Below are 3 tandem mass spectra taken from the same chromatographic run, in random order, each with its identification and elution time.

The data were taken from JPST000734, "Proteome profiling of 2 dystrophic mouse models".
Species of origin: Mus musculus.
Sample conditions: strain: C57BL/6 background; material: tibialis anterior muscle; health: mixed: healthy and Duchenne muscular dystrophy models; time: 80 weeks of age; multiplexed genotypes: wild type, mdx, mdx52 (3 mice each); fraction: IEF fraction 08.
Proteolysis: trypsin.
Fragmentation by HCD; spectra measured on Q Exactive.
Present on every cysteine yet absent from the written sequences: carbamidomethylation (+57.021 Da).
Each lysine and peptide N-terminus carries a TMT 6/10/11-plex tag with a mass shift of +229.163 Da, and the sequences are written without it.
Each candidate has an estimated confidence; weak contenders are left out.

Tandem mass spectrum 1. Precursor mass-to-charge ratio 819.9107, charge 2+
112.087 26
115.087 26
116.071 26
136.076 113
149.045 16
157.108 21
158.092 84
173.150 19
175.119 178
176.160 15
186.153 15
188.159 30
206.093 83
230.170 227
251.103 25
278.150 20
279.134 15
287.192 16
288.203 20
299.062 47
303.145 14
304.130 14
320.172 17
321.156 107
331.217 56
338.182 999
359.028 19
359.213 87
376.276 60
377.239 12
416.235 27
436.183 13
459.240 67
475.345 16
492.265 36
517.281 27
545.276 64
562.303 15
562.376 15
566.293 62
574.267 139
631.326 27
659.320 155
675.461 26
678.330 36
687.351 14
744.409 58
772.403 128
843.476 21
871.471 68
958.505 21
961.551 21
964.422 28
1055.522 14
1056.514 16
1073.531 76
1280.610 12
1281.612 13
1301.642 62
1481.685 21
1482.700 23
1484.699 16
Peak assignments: 112.087 = imm R-NH3, 136.076 = imm Y, 157.108 = y1-H2O, 158.092 = y1-NH3, 175.119 = y1, 230.170 = tag ion, 320.172 = y2-H2O, 321.156 = y2-NH3, 331.217 = a1, 338.182 = y2, 359.213 = b1, 416.235 = b2, 436.183 = y3-NH3, 517.281 = a3, 545.276 = b3, 566.293 = y4, 631.326 = a4, 659.320 = b4, 744.409 = a5, 772.403 = b5, 843.476 = a6, 871.471 = b6, 958.505 = b7, 1055.522 = b8-H2O, 1056.514 = b8-NH3, 1073.531 = b8, 1280.610 = y11, 1281.612 = y11 iso1, 1301.642 = b10
Candidates, best first: {"EGQ(deam)NLVSDIDYR": 0.90, "EGQN(deam)LVSDIDYR": 0.05}
Too few site-determining ions to place the modification firmly.
Recorded at 43.5 min

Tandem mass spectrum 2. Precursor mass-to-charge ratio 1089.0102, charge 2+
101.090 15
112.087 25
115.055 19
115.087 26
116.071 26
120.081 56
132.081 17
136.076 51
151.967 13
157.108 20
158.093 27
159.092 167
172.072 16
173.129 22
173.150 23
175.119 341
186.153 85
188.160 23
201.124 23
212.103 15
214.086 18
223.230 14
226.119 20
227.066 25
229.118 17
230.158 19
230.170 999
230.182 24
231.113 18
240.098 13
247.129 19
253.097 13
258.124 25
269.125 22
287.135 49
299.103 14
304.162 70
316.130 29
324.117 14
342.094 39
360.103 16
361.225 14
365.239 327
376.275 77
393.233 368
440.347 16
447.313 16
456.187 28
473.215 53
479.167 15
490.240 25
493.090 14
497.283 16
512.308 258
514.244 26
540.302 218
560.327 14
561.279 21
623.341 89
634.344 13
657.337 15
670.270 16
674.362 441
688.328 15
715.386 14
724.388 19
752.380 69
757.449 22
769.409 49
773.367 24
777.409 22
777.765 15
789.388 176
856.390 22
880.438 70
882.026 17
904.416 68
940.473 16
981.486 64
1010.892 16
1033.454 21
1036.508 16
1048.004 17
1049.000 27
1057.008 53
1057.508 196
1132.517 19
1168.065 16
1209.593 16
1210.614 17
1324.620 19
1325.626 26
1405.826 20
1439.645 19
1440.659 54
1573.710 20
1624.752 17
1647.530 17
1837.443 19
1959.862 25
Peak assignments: 112.087 = imm R-NH3, 120.081 = imm F, 136.076 = imm Y, 157.108 = y1-H2O, 158.093 = y1-NH3, 159.092 = imm W, 173.129 = int TV-CO, 175.119 = y1, 201.124 = int TV, 229.118 = int VE, 230.170 = tag ion, 258.124 = int AW, 287.135 = y2-NH3, 304.162 = y2, 316.130 = int WE, 342.094 = int EDN(deam)-H2O, 360.103 = int EDN(deam), 365.239 = a1, 393.233 = b1, 473.215 = y3-NH3, 490.240 = y3, 512.308 = a2, 540.302 = b2, 561.279 = y4, 623.341 = b3-CH4SO, 657.337 = y5-NH3, 674.362 = y5, 752.380 = b4-CH4SO, 789.388 = y6, 880.438 = b5-CH4SO, 904.416 = y7, 981.486 = b6-CH4SO, 1033.454 = y8, 1057.008 = precursor-CH4SO++, 1132.517 = y9, 1209.593 = b8-CH4SO, 1324.620 = b9-CH4SO, 1325.626 = b9-CH4SO iso1, 1439.645 = b10-CH4SO, 1573.710 = y13-CH4SO
Candidates, best first: {"YFM(ox)EQTVEDN(deam)LAWER": 0.99}
Recorded at 52.1 min

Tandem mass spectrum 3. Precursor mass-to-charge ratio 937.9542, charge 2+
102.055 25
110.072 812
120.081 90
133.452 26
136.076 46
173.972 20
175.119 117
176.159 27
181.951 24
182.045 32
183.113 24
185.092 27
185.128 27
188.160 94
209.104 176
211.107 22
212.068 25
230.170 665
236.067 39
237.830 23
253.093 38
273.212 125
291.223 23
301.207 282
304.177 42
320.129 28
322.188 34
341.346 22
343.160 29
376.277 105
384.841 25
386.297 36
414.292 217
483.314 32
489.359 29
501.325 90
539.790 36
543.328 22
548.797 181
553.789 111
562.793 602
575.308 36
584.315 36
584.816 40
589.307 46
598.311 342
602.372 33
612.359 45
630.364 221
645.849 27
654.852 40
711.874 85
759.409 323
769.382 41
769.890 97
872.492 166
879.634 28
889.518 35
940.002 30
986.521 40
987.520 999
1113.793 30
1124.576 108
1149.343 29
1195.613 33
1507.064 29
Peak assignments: 102.055 = imm E, 110.072 = imm H, 185.128 = int AL, 209.104 = int HA, 230.170 = tag ion, 253.093 = int DH, 273.212 = a1, 301.207 = b1, 320.129 = y3-H2O, 322.188 = int HAL, 343.160 = int LND, 386.297 = a2, 414.292 = b2, 483.314 = b3-H2O, 501.325 = b3, 553.789 = b8-H2O++, 562.793 = b8++, 589.307 = b9-H2O++, 598.311 = b9++, 602.372 = a4, 612.359 = b4-H2O, 630.364 = b4, 645.849 = b10-H2O++, 654.852 = b10++, 711.874 = b11++, 759.409 = b5, 769.382 = b12++, 872.492 = b6, 987.520 = b7, 1124.576 = b8, 1195.613 = b9
Candidates, best first: {"AISEELDHALNDMTS": 0.99}
Recorded at 49.1 min